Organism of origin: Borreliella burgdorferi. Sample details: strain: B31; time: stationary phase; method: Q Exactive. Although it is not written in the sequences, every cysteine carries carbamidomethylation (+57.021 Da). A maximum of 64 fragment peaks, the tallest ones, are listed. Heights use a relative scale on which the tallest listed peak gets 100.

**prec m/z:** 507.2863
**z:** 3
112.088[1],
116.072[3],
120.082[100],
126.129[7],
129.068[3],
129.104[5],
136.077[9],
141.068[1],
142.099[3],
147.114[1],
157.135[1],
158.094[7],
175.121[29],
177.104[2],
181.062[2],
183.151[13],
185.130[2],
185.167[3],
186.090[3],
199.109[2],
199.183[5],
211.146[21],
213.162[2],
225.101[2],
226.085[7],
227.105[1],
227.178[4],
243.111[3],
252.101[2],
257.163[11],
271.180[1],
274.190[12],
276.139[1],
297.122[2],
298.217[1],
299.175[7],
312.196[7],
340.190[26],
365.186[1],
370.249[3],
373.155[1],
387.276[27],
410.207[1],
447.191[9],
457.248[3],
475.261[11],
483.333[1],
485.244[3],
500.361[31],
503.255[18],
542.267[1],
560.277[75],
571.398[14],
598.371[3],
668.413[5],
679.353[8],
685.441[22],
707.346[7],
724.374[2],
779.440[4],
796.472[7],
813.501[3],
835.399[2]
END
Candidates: unassigned
Precursor neutral mass: 1518.837 Da